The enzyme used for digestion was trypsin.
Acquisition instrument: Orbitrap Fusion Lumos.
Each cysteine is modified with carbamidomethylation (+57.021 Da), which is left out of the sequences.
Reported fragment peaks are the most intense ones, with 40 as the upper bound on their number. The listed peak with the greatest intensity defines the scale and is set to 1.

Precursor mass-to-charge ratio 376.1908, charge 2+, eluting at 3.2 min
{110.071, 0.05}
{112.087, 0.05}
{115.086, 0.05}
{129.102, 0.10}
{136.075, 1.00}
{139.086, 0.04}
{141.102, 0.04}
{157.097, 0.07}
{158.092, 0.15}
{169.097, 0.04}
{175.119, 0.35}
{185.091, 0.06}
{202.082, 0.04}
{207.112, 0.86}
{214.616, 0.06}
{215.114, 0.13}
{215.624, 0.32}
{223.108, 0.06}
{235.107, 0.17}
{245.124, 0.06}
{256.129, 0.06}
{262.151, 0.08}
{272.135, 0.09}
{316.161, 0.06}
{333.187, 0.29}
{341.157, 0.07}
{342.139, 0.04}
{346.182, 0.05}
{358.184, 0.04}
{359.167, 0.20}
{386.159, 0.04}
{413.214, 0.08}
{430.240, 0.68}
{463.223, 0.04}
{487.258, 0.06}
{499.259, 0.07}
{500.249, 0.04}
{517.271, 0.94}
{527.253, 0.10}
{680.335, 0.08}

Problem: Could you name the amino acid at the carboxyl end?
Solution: R, that is, arginine.

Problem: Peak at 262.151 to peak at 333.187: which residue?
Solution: Measured gap 71.036 versus residue mass 71.037: a match to alanine (A).

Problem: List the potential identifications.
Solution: AYSPASR (high)

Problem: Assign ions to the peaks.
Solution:
y1	175.119
y2	262.151
y3	333.187
y4	430.240
y4++	215.624
y5	517.271
y6	680.335
b2	235.107
y1-NH3	158.092
y2-NH3	245.124
y3-NH3	316.161
y4-NH3	413.214
y5-H2O	499.259
y5-NH3	500.249
a2	207.112
int. PA-CO	141.102
int. SP-CO	157.097
int. PA	169.097
int. SP	185.091
int. SPA	256.129
immonium R-NH3	112.087
immonium Y	136.075

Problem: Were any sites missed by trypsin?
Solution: None were missed.

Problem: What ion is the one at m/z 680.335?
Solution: The peak at m/z 680.335 is assigned to y6, which represents the last 6 residues (YSPASR), charge 1+.

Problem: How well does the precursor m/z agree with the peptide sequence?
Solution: Against the calculated m/z of 376.1903, the error is +1.3 ppm.